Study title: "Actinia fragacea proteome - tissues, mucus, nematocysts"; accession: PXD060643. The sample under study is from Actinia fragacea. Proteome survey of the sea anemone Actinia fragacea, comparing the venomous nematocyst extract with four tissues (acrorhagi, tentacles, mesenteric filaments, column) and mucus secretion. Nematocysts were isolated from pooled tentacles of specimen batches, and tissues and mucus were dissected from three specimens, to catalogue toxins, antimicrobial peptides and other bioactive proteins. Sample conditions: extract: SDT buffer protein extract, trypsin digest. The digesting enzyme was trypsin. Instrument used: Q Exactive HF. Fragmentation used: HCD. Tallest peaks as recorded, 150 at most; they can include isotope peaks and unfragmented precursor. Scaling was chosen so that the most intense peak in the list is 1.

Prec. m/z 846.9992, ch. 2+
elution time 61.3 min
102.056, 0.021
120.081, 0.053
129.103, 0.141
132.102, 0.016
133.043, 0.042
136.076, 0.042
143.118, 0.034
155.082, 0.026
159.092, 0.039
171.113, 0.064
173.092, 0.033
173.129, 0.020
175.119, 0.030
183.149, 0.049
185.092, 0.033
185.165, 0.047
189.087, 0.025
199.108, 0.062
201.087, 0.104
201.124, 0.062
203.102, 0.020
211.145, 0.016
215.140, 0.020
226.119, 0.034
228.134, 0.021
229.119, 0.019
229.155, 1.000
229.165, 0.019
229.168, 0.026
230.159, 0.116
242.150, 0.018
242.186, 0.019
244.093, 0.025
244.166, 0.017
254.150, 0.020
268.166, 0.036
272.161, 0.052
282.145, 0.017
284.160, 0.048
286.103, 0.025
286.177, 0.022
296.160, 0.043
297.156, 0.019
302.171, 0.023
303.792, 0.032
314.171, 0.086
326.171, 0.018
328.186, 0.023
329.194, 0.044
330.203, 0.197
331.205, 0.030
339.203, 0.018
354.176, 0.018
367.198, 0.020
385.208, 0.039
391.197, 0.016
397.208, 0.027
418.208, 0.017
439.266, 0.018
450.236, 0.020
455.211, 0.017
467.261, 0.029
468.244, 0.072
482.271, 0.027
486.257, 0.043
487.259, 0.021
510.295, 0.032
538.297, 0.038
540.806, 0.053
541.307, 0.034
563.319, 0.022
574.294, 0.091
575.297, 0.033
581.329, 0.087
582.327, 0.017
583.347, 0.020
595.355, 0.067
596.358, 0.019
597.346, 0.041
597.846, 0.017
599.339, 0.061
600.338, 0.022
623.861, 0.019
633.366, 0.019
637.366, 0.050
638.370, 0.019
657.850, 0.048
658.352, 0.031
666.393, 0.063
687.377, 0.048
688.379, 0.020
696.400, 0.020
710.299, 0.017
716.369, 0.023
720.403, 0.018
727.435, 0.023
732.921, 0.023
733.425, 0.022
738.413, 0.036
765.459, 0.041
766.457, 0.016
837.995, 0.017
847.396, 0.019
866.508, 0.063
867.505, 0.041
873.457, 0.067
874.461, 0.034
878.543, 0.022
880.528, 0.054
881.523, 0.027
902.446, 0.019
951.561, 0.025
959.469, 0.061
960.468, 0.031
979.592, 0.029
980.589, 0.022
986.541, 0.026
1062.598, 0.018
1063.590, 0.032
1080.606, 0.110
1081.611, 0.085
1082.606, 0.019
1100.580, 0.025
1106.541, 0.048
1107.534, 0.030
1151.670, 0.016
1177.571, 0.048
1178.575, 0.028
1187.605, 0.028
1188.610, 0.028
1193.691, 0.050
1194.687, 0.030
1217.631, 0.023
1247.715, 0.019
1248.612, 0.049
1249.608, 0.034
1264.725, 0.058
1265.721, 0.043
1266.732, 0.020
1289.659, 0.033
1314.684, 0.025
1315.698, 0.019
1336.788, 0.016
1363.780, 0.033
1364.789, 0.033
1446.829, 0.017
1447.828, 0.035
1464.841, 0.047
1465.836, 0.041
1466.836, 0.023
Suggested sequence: EALATLKPQAGIAVTPI
Assignment confidence: 0.99
Formula: C77H133N19O23; Precursor error: +1.0 ppm; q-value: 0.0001; Measured neutral mass: 1691.984 Da; Termini: one end was not made by the enzyme
Labelled peaks: y2 (229.16) | y3 (330.20) | y2 isotope (230.16) | b11 (1080.61) | b2 (201.09) | b6-H2O (581.33) | b3 (314.17) | b11 isotope (1081.61) | b5-H2O (468.24) | GI internal (171.11) | TP internal (199.11) | VT internal (201.12) | b6 (599.34) | b13 (1264.73) | b11^2 (540.81) | AVT internal (272.16) | b12 (1193.69) | b15 (1464.84) | b5 (486.26) | b3-H2O (296.16) | b13 isotope (1265.72) | b12^2 (597.35) | b15 isotope (1465.84) | b4 (385.21) | PQAGIA internal (538.30) | b15-NH3 (1447.83) | PQ internal (226.12) | GI-CO internal (143.12) | b11^2 isotope (541.31) | a2 (173.09) | b14 isotope (1364.79) | b14 (1363.78) | y3 isotope (331.21) | b12 isotope (1194.69) | PQAGI internal (467.26) | b7 (727.44) | b15 2nd isotope (1466.84) | b15^2 (732.92) | b15^2 isotope (733.43) | a3 (286.18) | b6 isotope (600.34) | a1 (102.06) | b5 isotope (487.26) | b13 2nd isotope (1266.73) | TL internal (215.14) | AVT-H2O internal (254.15) | VT-CO internal (173.13) | b4-H2O (367.20) | b13-H2O^2 (623.86) | LK internal (242.19) | PQA internal (297.16) | b11 2nd isotope (1082.61) | PQAG internal (354.18) | AGI internal (242.15) | b11-H2O (1062.60) | b12^2 isotope (597.85) | b15-H2O (1446.83) | b6-H2O isotope (582.33) | parent-H2O^2 (838.00) | y2-H2O (211.15) | y1 (132.10)